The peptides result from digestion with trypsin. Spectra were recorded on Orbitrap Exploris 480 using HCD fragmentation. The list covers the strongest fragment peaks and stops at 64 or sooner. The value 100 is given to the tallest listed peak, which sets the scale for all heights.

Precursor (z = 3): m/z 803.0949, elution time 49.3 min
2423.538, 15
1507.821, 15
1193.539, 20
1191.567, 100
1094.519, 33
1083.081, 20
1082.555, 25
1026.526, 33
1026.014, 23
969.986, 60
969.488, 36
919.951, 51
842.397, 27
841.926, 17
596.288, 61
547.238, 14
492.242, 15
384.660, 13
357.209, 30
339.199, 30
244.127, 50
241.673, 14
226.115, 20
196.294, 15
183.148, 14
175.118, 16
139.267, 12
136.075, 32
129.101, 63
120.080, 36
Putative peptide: DKLIVGVFTDKPPFGFVN(+0.98)EAGR
Certainty: 80%
Fragment annotation:
y1: 175.118
y5: 547.238
y10: 1094.519
y11: 1191.567
y11²⁺: 596.288
y15²⁺: 841.926
y17²⁺: 919.951
y18²⁺: 969.488
y19²⁺: 1026.014
y20²⁺: 1082.555
b2: 244.127
b3: 357.209
b2-H2O: 226.115
b3-H2O: 339.199
int FTDK: 492.242
immonium F: 120.080
y18²⁺ isotope: 969.986